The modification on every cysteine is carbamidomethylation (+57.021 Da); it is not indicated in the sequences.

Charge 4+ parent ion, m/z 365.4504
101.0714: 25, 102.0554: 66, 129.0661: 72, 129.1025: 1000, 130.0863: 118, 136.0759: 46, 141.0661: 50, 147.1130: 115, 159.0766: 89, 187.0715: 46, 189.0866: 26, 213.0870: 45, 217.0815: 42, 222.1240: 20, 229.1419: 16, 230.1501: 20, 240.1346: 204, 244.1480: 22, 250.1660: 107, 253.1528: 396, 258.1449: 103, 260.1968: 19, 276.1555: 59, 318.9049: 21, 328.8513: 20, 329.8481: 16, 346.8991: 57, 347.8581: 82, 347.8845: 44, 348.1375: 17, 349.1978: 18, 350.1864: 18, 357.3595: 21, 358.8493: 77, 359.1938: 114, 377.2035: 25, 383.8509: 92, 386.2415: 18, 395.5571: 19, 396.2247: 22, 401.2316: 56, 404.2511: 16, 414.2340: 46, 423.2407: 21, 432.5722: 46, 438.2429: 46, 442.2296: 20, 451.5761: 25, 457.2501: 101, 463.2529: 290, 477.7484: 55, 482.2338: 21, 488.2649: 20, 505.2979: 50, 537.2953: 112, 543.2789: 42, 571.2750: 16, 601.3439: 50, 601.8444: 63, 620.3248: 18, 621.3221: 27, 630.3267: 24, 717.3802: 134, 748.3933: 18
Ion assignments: y1 at 147.11; y2 at 276.16; y3 at 404.25; y4 at 505.30; y4(2+) at 253.15; y5 at 620.32; y6 at 717.38; y6(2+) at 359.19; y7(2+) at 423.24; y9(2+) at 537.30; y10(2+) at 601.34; y10(3+) at 401.23; y12(3+) at 463.25; b2 at 129.07; b9(2+) at 477.75; y1-18 at 129.10; y1-17 at 130.09; y2-18 at 258.14; y3-18 at 386.24; y4-18(2+) at 244.15; y6-18(2+) at 350.19; y7-18(2+) at 414.23; a2 at 101.07; internal GE-28 at 159.08; internal GE at 187.07; internal DT-28 at 189.09; internal PD at 213.09; internal DT at 217.08; internal TK at 230.15; internal KPDT at 442.23; internal PDTKE at 571.28; imm E at 102.06; y10(2+) iso1 at 601.84
Candidates, best first: {"AGEKVEKPDTKEK": 0.99}
Monoisotopic mass: 1457.7726 Da; Intensity explained: 71%; Species: Homo sapiens; Order not shown by the fragments: V5-E6

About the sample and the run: The sample analysed here came from Homo sapiens. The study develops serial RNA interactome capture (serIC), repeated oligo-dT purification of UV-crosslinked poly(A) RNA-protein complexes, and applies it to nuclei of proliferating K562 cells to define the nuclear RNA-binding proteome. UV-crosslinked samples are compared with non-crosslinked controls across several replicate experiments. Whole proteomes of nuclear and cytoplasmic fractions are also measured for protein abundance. Experimental condition: strain: K562; material: nuclear fraction; extract: total protein; method: nanoLC-MS/MS Q Exactive Plus, data-dependent. The protease used was trypsin. Ions fragmented via HCD.